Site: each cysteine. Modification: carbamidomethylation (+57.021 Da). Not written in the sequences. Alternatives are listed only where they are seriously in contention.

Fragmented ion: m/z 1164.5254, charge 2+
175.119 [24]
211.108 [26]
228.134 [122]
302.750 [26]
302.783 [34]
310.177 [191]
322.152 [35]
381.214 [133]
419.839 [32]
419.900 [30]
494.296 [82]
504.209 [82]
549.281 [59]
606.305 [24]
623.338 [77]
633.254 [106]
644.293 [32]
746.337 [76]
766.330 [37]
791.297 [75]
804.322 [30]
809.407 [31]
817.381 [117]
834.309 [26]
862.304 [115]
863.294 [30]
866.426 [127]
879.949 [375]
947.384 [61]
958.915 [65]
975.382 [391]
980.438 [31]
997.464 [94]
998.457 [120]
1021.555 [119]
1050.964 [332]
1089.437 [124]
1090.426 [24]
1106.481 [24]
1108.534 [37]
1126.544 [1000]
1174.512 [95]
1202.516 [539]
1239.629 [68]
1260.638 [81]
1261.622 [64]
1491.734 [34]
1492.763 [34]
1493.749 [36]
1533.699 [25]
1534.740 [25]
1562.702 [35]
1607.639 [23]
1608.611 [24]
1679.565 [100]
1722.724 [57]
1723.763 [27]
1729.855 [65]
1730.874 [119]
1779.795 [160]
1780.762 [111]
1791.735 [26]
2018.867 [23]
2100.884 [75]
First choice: VQPSHGCCYIPYGGEELAYK
Posterior probability: 0.99
Calculated mass: 2327.0351 Da
Precursor error: +0.5 ppm
Matched intensity: 59%
Bonds covered: 13 of 19
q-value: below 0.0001
Measured neutral mass: 2327.036 Da
Peaks accounted for:
175.119 [24] [?]
211.108 [26] [b2-17]
228.134 [122] [b2]
302.750 [26] [?]
302.783 [34] [?]
310.177 [191] [y2]
322.152 [35] [int. PSH]
381.214 [133] [y3]
419.839 [32] [?]
419.900 [30] [?]
494.296 [82] [y4]
504.209 [82] [int. PYGGE]
549.281 [59] [b5]
606.305 [24] [b6]
623.338 [77] [y5]
633.254 [106] [int. PYGGEE]
644.293 [32] [?]
746.337 [76] [?]
766.330 [37] [b7]
791.297 [75] [?]
804.322 [30] [?]
809.407 [31] [y7]
817.381 [117] [?]
834.309 [26] [?]
862.304 [115] [?]
863.294 [30] [?]
866.426 [127] [y8]
879.949 [375] [?]
947.384 [61] [?]
958.915 [65] [y16^2+]
975.382 [391] [?]
980.438 [31] [?]
997.464 [94] [?]
998.457 [120] [?]
1021.555 [119] [?]
1050.964 [332] [y18^2+]
1089.437 [124] [b9]
1090.426 [24] [?]
1106.481 [24] [y19-17^2+]
1108.534 [37] [y10-18]
1126.544 [1000] [y10]
1174.512 [95] [a10]
1202.516 [539] [b10]
1239.629 [68] [y11]
1260.638 [81] [?]
1261.622 [64] [?]
1491.734 [34] [?]
1492.763 [34] [?]
1493.749 [36] [?]
1533.699 [25] [?]
1534.740 [25] [?]
1562.702 [35] [y13]
1607.639 [23] [?]
1608.611 [24] [?]
1679.565 [100] [?]
1722.724 [57] [y14]
1723.763 [27] [?]
1729.855 [65] [?]
1730.874 [119] [?]
1779.795 [160] [y15]
1780.762 [111] [?]
1791.735 [26] [?]
2018.867 [23] [b18]
2100.884 [75] [y18]

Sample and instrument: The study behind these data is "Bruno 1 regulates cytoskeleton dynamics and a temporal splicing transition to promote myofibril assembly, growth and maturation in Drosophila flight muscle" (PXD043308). Sample organism: Drosophila melanogaster. The sample: material: flight muscle. The peptides come from proteins digested with trypsin. Instrument: Q Exactive HF (fragmentation by HCD).